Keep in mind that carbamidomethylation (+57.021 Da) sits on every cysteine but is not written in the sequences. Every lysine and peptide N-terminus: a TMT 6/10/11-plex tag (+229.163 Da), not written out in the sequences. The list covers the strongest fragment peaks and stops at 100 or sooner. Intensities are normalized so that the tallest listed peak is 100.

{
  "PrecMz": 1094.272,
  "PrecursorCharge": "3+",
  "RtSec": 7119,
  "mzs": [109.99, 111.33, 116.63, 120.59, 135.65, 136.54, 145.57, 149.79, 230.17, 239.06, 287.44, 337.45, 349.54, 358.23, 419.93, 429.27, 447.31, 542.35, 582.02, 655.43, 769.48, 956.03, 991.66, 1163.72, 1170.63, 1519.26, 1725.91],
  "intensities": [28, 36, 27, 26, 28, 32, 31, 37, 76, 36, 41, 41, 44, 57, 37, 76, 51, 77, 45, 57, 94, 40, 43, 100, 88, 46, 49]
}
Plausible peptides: {"QALLNQTGDVTPEGTYVTPFKDAK": "90%"}
PTMs: only the fixed ones
Theoretical neutral mass: 3279.7959 Da
Matched intensity: 53%
Protein match: Acyl-coenzyme A oxidase (ACOX3, A0ABI7Z2U2)
Taxon: Felis catus
Observed mass: 3279.794 Da
What each peak is: [(1163.72, "y6"), (769.48, "b5"), (1170.63, "b9"), (542.35, "b3"), (230.17, "tag ion"), (429.27, "b2"), (358.23, "b1"), (655.43, "b4"), (447.31, "y2"), (956.03, "y13(2+)")]

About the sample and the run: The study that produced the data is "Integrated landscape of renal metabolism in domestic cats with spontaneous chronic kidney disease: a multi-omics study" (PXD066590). Derived from Felis catus. Protease for the digest: trypsin. Acquisition was done on Orbitrap Fusion Lumos.